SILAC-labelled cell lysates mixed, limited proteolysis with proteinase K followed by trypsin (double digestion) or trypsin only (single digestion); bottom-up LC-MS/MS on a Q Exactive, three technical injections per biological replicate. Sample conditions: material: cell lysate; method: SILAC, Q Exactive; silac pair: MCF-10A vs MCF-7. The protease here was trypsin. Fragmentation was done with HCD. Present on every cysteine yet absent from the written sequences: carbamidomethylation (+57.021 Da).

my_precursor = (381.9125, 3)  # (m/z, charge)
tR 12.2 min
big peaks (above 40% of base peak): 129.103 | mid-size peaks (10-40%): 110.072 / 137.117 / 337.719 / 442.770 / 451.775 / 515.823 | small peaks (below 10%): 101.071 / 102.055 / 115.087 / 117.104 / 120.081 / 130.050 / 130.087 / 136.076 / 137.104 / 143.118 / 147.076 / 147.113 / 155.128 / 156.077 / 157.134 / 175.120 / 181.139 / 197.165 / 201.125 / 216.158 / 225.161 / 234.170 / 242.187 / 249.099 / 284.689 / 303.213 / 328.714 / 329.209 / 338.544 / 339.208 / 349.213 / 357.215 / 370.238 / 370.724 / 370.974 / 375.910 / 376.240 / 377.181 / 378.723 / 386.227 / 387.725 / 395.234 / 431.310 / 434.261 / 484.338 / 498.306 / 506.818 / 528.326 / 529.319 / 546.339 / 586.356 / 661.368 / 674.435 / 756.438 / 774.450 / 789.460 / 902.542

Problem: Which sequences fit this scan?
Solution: LKLDKDRKK
Confidence: confident
Also possible: none close

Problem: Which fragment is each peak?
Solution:
129.103: y1-18
130.087: y1-17
147.113: y1
216.158: y3(2+)
225.161: b2-17
242.187: b2
328.714: y5-18(2+)
329.209: y5-17(2+)
337.719: y5(2+)
357.215: b6(2+)
375.910: prec-18(3+)
376.240: prec-17(3+)
386.227: y6-18(2+)
395.234: y6(2+)
431.310: y3
442.770: y7-18(2+)
451.775: y7(2+)
506.818: y8-18(2+)
515.823: y8(2+)
528.326: y4-18
546.339: y4
674.435: y5
789.460: y6
902.542: y7

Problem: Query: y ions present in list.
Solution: y1, y3, y4, y5, y6, y7 and y8.

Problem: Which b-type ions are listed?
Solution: b2 and b6.

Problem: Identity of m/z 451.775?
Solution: That's y7(2+) at m/z 451.775, in other words the last 7 residues (LDKDRKK), charge 2+.